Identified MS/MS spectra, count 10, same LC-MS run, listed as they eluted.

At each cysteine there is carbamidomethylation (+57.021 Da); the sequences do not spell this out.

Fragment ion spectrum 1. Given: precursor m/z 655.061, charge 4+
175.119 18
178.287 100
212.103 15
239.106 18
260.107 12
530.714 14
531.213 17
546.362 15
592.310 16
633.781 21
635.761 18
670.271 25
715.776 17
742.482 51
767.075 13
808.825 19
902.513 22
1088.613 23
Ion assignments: {"546.362": "y5", "742.482": "y7", "902.513": "y8", "1088.613": "y10", "635.761": "b10++", "715.776": "b11++", "808.825": "b13++", "212.103": "internal PN", "260.107": "internal CV"}
Possible sequences:
1) KQCMHCVDPNCVSVCPVSALKK: 90%
PTMs: only the fixed ones; Intensity explained: 44%; Backbone bonds with an ion: 7 of 21

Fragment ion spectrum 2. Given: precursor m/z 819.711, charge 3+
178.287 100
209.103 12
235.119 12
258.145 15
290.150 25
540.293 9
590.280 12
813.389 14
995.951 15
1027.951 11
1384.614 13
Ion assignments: {"590.280": "y5", "1384.614": "y12", "1027.951": "y18++", "290.150": "b3", "540.293": "b5", "813.389": "b8", "258.145": "y2-NH3", "995.951": "y18-CH4SO++", "209.103": "internal HA", "235.119": "internal PH"}
Possible sequences:
1) AAFLHASDIM(ox)PHTECVAGEEQK: 90%
PTMs: oxidation on M10; Intensity explained: 58%; Backbone bonds with an ion: 6 of 21

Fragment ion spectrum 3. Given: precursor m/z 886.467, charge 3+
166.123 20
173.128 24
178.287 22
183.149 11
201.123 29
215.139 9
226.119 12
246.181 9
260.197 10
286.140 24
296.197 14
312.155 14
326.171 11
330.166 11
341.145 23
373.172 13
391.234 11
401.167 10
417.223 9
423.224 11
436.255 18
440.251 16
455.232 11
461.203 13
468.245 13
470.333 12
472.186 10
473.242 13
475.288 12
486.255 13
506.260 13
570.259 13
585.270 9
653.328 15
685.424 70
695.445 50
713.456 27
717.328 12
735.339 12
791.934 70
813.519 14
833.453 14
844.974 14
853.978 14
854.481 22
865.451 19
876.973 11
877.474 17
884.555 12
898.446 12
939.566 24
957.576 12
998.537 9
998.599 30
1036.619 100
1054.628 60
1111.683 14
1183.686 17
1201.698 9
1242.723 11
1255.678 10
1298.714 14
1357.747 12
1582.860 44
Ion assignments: {"246.181": "y2", "475.288": "y5", "685.424": "y7", "813.519": "y8", "884.555": "y9", "998.599": "y10", "1111.683": "y11", "1242.723": "y12", "1357.747": "y13", "1582.860": "y15", "791.934": "y15++", "865.451": "y16++", "201.123": "b2", "486.255": "b5", "833.453": "y16-CH4SO++", "296.197": "b3-H2O", "468.245": "b5-H2O", "173.128": "a2", "286.140": "internal LGD", "312.155": "internal LDT-H2O", "330.166": "internal LDT", "341.145": "internal PQD", "373.172": "internal SLGD", "401.167": "internal GDLD", "440.251": "internal PISAA", "472.186": "internal PQDM", "585.270": "internal PQDMI"}
Possible sequences:
1) LSLGDLDTLM(ox)PQDMINAKPISAAVK: 99%
PTMs: oxidation on M10; Intensity explained: 45%; Backbone bonds with an ion: 13 of 24

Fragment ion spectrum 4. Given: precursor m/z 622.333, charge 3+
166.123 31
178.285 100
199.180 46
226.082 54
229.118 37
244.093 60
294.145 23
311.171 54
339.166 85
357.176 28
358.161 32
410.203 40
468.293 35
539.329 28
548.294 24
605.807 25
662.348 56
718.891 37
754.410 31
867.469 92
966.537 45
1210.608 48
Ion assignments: {"166.123": "y3++", "468.293": "y4", "539.329": "y5", "867.469": "y8", "966.537": "y9", "548.294": "y10++", "1210.608": "y11", "605.807": "y11++", "662.348": "y12++", "718.891": "y13++", "754.410": "y14++", "244.093": "b2", "357.176": "b3", "226.082": "b2-H2O", "339.166": "b3-H2O", "410.203": "b4-H2O", "229.118": "internal LD", "358.161": "internal LDE"}
Possible sequences:
1) ENLALLDEVEQAAHALK as its M+1 isotope: 90%
PTMs: none; Intensity explained: 78%; Backbone bonds with an ion: 11 of 16

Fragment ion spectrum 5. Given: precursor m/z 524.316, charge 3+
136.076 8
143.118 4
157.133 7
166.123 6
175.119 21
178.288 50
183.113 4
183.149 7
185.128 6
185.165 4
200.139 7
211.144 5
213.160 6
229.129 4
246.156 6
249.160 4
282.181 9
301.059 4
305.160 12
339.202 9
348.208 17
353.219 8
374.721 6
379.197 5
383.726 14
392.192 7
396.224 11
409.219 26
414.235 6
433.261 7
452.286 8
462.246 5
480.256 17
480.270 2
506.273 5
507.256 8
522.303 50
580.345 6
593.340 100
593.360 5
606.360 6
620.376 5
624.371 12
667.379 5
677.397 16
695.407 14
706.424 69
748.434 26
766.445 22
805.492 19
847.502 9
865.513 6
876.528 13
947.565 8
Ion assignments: {"175.119": "y1", "246.156": "y2", "409.219": "y3", "522.303": "y4", "593.340": "y5", "706.424": "y6", "805.492": "y7", "876.528": "y8", "947.565": "y9", "414.235": "b4", "624.371": "b6", "695.407": "b7", "766.445": "b8", "865.513": "b9", "229.129": "y2-NH3", "392.192": "y3-NH3", "620.376": "y12-NH3++", "396.224": "b4-H2O", "606.360": "b6-H2O", "677.397": "b7-H2O", "748.434": "b8-H2O", "847.502": "b9-H2O", "200.139": "a2", "157.133": "internal LA-CO", "183.149": "internal PL-CO", "185.128": "internal LA", "185.165": "internal VL-CO", "211.144": "internal PL", "213.160": "internal VL", "282.181": "internal PLA", "353.219": "internal PLAA", "452.286": "internal PLAAV", "136.076": "imm(Y)"}
Possible sequences:
1) QVSVPLAAVLAIYAR: 99%
PTMs: none; Intensity explained: 73%; Backbone bonds with an ion: 10 of 14

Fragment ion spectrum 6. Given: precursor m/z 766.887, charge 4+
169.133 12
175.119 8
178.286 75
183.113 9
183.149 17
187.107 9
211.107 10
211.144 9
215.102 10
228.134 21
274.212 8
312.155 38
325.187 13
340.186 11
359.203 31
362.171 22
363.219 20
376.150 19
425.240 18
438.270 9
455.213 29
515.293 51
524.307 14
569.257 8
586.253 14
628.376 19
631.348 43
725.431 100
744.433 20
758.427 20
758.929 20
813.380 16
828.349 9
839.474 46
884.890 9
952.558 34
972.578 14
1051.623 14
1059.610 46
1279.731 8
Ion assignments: {"175.119": "y1", "359.203": "y3", "515.293": "y5", "628.376": "y6", "725.431": "y7", "363.219": "y7++", "839.474": "y8", "952.558": "y9", "1051.623": "y10", "1279.731": "y12", "228.134": "b2", "325.187": "b3", "438.270": "b4", "813.380": "b7", "211.107": "b2-NH3", "183.149": "internal PI-CO", "187.107": "internal VD-CO", "211.144": "internal PI", "215.102": "internal VD", "312.155": "internal PVD", "340.186": "internal PIE", "376.150": "internal PYD", "425.240": "internal PVDI", "455.213": "internal PIED", "524.307": "internal PVDIV", "586.253": "internal PIEDM"}
Possible sequences:
1) INPIEDMPYDENGTPVDIVLNPLGVPSR: 90%
PTMs: none; Intensity explained: 65%; Backbone bonds with an ion: 13 of 27

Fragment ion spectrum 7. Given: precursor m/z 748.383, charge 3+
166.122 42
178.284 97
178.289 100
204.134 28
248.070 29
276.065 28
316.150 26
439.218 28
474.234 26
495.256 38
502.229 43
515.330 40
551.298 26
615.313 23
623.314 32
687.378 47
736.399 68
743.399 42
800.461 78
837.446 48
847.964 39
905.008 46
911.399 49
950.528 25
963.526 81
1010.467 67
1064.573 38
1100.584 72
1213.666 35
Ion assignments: {"204.134": "y2", "495.256": "y4", "623.314": "y5", "736.399": "y6", "837.446": "y7", "950.528": "y8", "1064.573": "y9"}
Possible sequences:
1) NTDFFGVIDGLNLTLQYQGK: 90%
PTMs: none; Intensity explained: 21%; Backbone bonds with an ion: 7 of 19

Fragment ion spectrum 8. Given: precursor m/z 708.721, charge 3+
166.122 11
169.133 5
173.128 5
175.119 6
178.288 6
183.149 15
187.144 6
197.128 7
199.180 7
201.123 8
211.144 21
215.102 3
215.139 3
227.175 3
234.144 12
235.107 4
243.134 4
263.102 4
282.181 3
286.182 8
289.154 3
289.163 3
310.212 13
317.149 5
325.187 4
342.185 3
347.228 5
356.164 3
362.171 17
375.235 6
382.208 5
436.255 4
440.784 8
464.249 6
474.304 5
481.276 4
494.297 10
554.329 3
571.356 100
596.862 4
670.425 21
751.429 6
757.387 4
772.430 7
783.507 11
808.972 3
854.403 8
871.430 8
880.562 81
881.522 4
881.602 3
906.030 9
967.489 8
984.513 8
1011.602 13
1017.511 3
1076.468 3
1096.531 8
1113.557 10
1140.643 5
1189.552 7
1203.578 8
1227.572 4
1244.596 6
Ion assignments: {"175.119": "y1", "375.235": "y3", "474.304": "y4", "571.356": "y5", "286.182": "y5++", "670.425": "y6", "783.507": "y7", "880.562": "y8", "440.784": "y8++", "1011.602": "y9", "1140.643": "y10", "382.208": "b4", "481.276": "b5", "757.387": "b7", "871.430": "b8", "984.513": "b9", "1113.557": "b10", "1244.596": "b11", "554.329": "y5-NH3", "464.249": "b5-NH3", "854.403": "b8-NH3", "967.489": "b9-NH3", "1096.531": "b10-NH3", "1227.572": "b11-NH3", "169.133": "internal VP-CO", "173.128": "internal LS-CO", "183.149": "internal PL-CO", "197.128": "internal VP", "201.123": "internal LS", "211.144": "internal PL", "215.139": "internal IE-CO", "243.134": "internal IE", "310.212": "internal PLV", "325.187": "internal PLN", "342.185": "internal MPL"}
Possible sequences:
1) GPLNVFENIEMPLVPVLSR: 99%
PTMs: none; Intensity explained: 72%; Backbone bonds with an ion: 13 of 18

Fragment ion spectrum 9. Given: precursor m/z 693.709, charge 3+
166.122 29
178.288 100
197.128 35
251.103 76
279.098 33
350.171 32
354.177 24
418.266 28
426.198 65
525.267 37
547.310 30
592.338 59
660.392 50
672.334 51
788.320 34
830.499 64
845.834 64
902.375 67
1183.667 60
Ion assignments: {"418.266": "y4", "547.310": "y5", "660.392": "y6", "830.499": "y8", "1183.667": "y12", "592.338": "y12++", "197.128": "a2", "354.177": "internal PGAQ", "426.198": "internal PAEQ", "525.267": "internal PAEQV", "672.334": "internal PAEQVF"}
Possible sequences:
1) (pyro)-QIPAEQVFPGAQGLLEGLTK: 90%
PTMs: cyclisation to pyroglutamate on the N-terminus; Intensity explained: 54%; Backbone bonds with an ion: 5 of 19

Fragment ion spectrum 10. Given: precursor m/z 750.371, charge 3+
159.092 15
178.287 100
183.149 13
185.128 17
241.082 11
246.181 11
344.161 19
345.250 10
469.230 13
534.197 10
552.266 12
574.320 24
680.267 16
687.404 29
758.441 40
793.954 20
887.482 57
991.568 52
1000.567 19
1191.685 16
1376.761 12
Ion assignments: {"246.181": "y2", "345.250": "y3", "574.320": "y5", "687.404": "y6", "758.441": "y7", "887.482": "y8", "1000.567": "y9", "680.267": "b5", "185.128": "internal AL", "469.230": "internal PIEE", "159.092": "imm(W)"}
Possible sequences:
1) WDYNTPIEETLEALNDVVK: 90%
PTMs: none; Intensity explained: 49%; Backbone bonds with an ion: 8 of 18

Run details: The sample is from Escherichia coli. The study develops and validates false-discovery-rate estimation for protein-protein interactions identified by crosslinking mass spectrometry in E. coli. In this dataset, complexes affinity-purified from E. coli K12 strains with endogenously SPA-tagged RpoB, NusG or YacL were crosslinked with the photoactivatable crosslinker sulfo-SDA. Crosslinked peptides were separated by size exclusion and acquired per fraction in duplicate injections to map the binding site of YacL on RNA polymerase. Experimental condition: run type: fraction series; strain: K12; material: affinity pull-down eluate from cell lysate; genotype: SPA-tagged nusG; treatment: anti-FLAG pull-down, bait NusG; extract: sulfo-SDA crosslinked tryptic peptides, peptide size exclusion fraction; fraction: SEC fraction 08. Enzymatic digestion was performed using trypsin. Data acquired on Orbitrap Fusion Lumos.